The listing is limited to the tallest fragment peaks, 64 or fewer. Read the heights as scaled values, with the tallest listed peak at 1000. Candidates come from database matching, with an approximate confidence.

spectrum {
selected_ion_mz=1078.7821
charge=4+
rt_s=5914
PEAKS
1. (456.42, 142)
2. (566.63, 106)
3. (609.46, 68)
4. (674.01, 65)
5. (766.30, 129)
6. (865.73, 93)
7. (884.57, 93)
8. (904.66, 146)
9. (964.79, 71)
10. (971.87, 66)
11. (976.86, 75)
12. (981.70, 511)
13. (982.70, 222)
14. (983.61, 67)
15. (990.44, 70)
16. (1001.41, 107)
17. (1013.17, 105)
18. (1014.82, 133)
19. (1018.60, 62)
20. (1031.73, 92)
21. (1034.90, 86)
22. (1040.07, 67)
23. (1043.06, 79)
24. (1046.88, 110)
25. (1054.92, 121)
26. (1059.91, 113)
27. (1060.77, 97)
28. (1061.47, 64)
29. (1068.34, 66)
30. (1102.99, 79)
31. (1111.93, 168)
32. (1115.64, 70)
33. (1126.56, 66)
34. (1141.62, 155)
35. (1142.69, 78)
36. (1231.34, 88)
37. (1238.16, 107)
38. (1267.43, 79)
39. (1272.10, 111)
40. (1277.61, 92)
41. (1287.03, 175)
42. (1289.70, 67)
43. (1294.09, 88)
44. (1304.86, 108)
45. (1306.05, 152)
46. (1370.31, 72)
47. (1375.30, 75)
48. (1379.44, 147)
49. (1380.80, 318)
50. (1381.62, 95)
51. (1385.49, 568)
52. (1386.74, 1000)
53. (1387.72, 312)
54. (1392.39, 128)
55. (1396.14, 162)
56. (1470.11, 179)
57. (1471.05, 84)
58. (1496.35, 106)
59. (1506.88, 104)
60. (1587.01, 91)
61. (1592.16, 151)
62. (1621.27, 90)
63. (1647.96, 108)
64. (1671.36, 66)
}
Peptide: (tmtpro)-ELGLREENEGVYNGSWGGRGEVITTYC(cam)PANNEPIAR
Chance of being right: 90%
Not ruled out: n/a
Formula: C179[13C]7H288N52[15N]2O62S; Backbone bonds with an ion: 15 of 35; Protein's organism: Homo sapiens; Measured neutral mass: 4311.099 Da
Peaks accounted for: y(4)+ = 456.42 | b(7)++ = 566.63 | b(11)++ = 766.30 | b(21)+++ = 865.73 | y(8)+ = 884.57 | b(13)++ = 904.66 | b(15)++ = 976.86 | y(9)+ = 981.70 | y(9)+ M+1 = 982.70 | y(19)++ = 1059.91 | y(29)+++ = 1061.47 | b(18)++ = 1126.56 | y(10)+ = 1141.62 | y(10)+ M+1 = 1142.69 | y(35)+++ = 1294.09 | y(11)+ = 1304.86 | y(27)++ = 1470.11 | y(13)+ = 1506.88

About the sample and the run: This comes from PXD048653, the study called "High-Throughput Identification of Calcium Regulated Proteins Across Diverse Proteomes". The biological source of the sample is Homo sapiens. HEK293T lysate mixed with EGTA, CaCl2, MgCl2 or both, heated 42-62 °C, soluble fraction collected; reduced, alkylated, SP3 cleanup, LysC/trypsin digestion, TMTpro labelling, fractionation; Orbitrap Eclipse LC-MS/MS. Experimental condition: strain: HEK293T; material: cell lysate, soluble fraction after heating; treatment: thermal gradient 42-62 °C (PISA). The protein sample was treated with trypsin for digestion. The instrument was Orbitrap Eclipse, and the fragmentation method was CID. Fragment masses are of low resolution, good to about 0.5 m/z.